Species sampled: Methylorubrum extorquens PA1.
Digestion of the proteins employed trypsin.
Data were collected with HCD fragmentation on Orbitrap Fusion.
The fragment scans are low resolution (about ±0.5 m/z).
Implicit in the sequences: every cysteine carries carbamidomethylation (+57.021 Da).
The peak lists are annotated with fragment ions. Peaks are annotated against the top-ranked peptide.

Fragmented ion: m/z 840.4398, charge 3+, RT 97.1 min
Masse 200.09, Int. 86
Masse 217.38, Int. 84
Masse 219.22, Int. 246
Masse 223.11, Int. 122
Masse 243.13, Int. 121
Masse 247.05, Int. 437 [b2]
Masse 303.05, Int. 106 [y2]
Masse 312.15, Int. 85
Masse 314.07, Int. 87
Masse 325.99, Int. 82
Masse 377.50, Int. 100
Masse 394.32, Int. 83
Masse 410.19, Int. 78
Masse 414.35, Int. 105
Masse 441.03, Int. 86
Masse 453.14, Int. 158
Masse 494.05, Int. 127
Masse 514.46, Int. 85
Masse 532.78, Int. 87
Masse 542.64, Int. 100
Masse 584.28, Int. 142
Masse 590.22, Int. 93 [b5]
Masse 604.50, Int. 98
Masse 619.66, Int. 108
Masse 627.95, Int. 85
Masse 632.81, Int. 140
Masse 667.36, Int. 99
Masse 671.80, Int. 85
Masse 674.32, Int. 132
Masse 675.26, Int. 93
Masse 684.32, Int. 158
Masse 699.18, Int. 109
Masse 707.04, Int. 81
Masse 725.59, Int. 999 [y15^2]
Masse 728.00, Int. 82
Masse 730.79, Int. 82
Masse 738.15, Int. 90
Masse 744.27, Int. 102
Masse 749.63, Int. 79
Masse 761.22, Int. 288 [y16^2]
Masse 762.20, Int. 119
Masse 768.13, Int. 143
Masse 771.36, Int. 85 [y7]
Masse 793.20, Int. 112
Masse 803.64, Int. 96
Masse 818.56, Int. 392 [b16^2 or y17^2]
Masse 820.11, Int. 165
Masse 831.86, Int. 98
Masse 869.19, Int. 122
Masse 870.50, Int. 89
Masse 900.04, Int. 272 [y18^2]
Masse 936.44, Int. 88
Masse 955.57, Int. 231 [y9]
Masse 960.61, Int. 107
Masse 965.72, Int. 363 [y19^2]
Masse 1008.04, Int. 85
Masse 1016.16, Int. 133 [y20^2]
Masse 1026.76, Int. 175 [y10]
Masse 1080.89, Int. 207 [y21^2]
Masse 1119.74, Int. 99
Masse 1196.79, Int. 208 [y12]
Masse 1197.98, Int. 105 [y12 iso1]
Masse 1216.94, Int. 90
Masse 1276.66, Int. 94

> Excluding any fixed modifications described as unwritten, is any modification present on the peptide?
No, there is none to report.

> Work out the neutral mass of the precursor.
Taking the proton mass 1.00728 off the m/z and then multiplying by 3 gives 2518.298 Da.

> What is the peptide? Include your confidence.
DMIETMYDAPGVGLAAIQIGVAKR
How sure: 99%

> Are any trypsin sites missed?
1, on the C-terminal side of K23.